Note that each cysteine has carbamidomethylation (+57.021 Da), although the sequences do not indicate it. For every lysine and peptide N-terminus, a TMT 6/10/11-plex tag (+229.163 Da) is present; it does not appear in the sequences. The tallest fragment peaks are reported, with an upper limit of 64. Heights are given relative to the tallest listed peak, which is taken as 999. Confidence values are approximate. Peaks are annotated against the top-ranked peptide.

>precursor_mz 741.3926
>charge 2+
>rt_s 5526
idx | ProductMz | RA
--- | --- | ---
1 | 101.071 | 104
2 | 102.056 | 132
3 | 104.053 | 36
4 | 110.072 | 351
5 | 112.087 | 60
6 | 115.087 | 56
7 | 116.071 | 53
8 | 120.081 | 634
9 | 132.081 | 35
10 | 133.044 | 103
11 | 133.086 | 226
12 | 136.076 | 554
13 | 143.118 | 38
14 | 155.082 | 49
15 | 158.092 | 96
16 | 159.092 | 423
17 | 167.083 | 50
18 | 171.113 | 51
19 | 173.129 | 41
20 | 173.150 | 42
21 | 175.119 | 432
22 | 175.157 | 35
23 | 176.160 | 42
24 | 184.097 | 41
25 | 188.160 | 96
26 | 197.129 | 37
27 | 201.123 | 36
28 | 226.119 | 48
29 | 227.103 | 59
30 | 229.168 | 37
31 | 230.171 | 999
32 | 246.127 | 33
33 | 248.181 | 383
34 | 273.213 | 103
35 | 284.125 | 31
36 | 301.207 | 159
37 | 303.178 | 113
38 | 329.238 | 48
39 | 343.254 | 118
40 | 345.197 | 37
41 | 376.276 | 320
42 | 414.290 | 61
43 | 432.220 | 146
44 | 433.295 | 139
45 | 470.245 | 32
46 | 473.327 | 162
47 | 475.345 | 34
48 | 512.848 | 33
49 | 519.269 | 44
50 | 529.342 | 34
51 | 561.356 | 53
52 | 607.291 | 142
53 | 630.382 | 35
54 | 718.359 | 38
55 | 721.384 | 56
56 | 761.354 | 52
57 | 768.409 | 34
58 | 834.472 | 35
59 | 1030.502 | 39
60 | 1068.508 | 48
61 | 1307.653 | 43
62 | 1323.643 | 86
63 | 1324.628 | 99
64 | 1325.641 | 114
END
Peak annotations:
175.119,y1+
519.269,y4+
1068.508,y8+
301.207,b1+
414.290,b2+
561.356,b3+
721.384,b4+
834.472,b5+
1307.653,b9+
158.092,y1-NH3+
273.213,a1+
102.056,E immonium
112.087,R-NH3 immonium
120.081,F immonium
133.044,C(cam) immonium
159.092,W immonium
230.171,intact tag
Sequence: ALFCLESAWR
Confidence: 99%
Mods: only the fixed ones; Monoisotopic mass: 1480.7700 Da; Error: +0.5 ppm; Intensity explained: 44%; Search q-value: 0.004; Cleavage: one end was not made by the enzyme; Residues whose order the peaks leave open: S7-W9

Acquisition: The sample was prepared from Felis catus. Experimental condition: material: serum. Proteins were proteolysed with trypsin. Mass spectrometer: Q Exactive.